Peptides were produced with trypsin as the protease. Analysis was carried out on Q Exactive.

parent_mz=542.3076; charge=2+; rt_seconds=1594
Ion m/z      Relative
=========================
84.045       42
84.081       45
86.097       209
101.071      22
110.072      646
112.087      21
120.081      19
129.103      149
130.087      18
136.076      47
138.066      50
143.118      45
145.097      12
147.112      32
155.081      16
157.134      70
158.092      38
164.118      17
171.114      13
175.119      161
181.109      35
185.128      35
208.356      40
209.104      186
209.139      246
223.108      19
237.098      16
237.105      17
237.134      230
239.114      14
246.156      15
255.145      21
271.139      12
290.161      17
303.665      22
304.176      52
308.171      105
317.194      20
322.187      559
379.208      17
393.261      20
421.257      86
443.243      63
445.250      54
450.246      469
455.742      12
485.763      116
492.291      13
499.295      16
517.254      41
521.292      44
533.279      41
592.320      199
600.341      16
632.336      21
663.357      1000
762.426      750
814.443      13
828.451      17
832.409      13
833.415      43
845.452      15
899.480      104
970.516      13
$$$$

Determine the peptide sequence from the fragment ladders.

The precursor at m/z 542.3076, charge 2+, has a neutral mass of 1082.601 Da.

y ions: C-terminus first, starting mass water plus a proton (19.018):
y1 175.119: +156.101 = R
y2 246.156: +71.037 = A
y3 317.194: +71.038 = A
y4 445.250: +128.056 = Q
y5 592.320: +147.070 = F
y6 663.357: +71.037 = A
y7 762.426: +99.069 = V
y8 899.480: +137.054 = H
y9 970.516: +71.036 = A
Remainder from the last y ion to MH+: 113.09 = L/I

Start at 1.007 (a proton) and follow the b series from the N-terminus:
b2 185.128: +184.121 = maybe A + L/I; order not shown
b3 322.187: +137.059 = H
b4 421.257: +99.070 = V
b5 492.291: +71.034 = A

The matching peptide is IAHVAFQAAR; 1082.599 Da is its calculated mass. Note that the steps do not separate L from I.

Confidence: confident, 99%
Fragment annotation:
y1 175.119
y2 246.156
y3 317.194
y4 445.250
y5 592.320
y6 663.357
y7 762.426
y8 899.480
y8²⁺ 450.246
y9 970.516
y9²⁺ 485.763
b2 185.128
b3 322.187
b4 421.257
b5 492.291
y1-NH3 158.092
b3-H2O 304.176
a2 157.134
a4 393.261
internal VA-CO 143.118
internal VA 171.114
internal AH-CO 181.109
internal AH 209.104
internal HV-CO 209.139
internal HV 237.134
internal QAA 271.139
internal AHV 308.171
internal AHVA 379.208
Q-NH3 immonium 84.045
L/I immonium 86.097
Q immonium 101.071
H immonium 110.072
R-NH3 immonium 112.087
F immonium 120.081